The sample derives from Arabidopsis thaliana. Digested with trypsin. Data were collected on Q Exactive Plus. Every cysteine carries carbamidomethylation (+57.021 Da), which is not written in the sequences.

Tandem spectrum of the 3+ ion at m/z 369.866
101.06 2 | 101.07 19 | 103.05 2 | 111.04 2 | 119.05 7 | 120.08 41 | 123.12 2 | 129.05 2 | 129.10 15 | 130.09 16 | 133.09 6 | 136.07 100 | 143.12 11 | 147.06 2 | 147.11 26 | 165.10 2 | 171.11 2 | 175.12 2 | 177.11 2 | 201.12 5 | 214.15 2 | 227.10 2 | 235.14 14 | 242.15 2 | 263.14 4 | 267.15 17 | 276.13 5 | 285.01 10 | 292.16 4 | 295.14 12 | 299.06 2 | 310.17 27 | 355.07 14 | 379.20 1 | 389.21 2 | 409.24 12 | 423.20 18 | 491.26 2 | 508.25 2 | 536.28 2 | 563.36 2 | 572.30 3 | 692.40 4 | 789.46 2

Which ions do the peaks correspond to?
147.11: y1; 310.17: y2; 409.24: y3; 572.30: y4; 295.14: b2; 423.20: b3; 536.28: b4; 129.10: y1-H2O; 130.09: y1-NH3; 292.16: y2-H2O; 267.15: a2; 214.15: int(QL-CO); 235.14: int(YV-CO); 242.15: int(QL); 263.14: int(YV); 276.13: int(FQ); 389.21: int(FQL); 101.07: imm Q; 120.08: imm F; 136.07: imm Y

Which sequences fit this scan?
FFQLYVYK
P(correct): 0.99
Also possible: none in contention

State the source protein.
Glycolate oxidase 1 (GLO1, Q9LRR9), residues 125 to 132 (shared; other genes: 12).

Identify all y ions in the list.
y1, y2, y3 and y4.